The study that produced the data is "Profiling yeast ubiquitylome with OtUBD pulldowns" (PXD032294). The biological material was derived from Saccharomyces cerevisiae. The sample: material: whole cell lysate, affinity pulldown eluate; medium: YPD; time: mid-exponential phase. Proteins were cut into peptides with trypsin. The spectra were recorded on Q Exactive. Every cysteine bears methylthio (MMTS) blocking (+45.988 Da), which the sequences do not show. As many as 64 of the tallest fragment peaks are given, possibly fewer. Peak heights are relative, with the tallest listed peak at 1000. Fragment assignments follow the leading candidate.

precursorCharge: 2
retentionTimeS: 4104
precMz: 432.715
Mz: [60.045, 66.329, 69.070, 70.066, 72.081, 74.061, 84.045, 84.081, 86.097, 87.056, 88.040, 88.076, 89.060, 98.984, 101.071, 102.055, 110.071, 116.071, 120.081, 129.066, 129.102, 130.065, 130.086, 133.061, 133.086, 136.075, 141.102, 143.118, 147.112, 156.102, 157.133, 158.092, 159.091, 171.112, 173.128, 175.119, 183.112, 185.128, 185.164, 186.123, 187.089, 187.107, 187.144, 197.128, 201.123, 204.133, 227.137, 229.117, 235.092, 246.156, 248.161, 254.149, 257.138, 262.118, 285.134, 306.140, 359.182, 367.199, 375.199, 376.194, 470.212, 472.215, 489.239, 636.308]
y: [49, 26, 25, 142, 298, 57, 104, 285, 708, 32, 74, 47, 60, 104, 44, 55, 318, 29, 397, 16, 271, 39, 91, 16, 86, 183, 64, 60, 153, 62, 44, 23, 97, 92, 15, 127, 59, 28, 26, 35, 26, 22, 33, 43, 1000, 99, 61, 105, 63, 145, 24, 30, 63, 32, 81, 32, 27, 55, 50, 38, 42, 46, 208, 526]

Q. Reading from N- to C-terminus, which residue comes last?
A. Residue: arginine (R).

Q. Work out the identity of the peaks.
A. {"Imm-E-H2O": 84.045, "Imm-L/I": 86.097, "Imm-N": 87.056, "a1": 88.040, "Imm-E": 102.055, "Imm-F": 120.081, "y1-NH3": 158.092, "y1": 175.119, "a2": 201.123, "b2": 229.117, "y2": 246.156, "internal FN": 262.118, "y3": 375.199, "b4-H2O": 472.215, "y4": 489.239, "y5": 636.308}

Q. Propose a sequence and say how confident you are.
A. DIFNEAR, very high, 98%

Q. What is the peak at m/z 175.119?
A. m/z 175.119 corresponds to y1, i.e. the last residue (R), charge 1+.